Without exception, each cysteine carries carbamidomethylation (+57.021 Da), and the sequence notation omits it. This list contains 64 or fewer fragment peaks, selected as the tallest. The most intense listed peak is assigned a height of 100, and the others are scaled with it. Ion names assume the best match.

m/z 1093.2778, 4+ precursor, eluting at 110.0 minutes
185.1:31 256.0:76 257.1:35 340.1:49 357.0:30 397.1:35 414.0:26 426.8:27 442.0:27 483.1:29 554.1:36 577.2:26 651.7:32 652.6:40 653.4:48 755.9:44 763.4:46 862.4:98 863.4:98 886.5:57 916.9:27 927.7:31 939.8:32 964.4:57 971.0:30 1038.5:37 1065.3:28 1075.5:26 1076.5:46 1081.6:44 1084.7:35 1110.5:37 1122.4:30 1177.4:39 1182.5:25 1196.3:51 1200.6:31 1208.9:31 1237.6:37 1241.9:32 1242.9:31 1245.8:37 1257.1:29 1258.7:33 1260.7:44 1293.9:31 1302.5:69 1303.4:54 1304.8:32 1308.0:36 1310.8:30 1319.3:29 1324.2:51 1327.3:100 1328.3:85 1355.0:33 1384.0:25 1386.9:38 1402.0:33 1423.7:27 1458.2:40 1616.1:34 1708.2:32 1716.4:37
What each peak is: y8 (863.4), b3 (256.0), y9 (964.4), y6 (653.4), y25^2+ (1458.2), y30^2+ (1716.4), y23^2+ (1308.0), y28^2+ (1616.1), b36^3+ or b24^2+ (1304.8), b2 (185.1), y9^2+ (483.1), y10-18 (1075.5), a13 or y31^3+ (1182.5)
Top candidate: ALALTGNQGIEAAMDWLMEHEDDPDVDEPLETPLGHILGR(cit), 30%; ALALTGNQGIEAAMDWLMEHEDDPDVDEPLETPLGHILGR at M+1, 5%; something unlisted, 65%
Measured neutral mass: 4369.082 Da

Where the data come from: Biological source: Homo sapiens. Recorded for this sample: material: skeletal muscle biopsy; clinical group: healthy (no neuromuscular disorder); extract: whole tissue protein lysate, tryptic digest. The protease used was trypsin. Spectra were acquired by HCD fragmentation; the instrument was Orbitrap Fusion Lumos. MS2 resolution: low (0.5 m/z tolerance).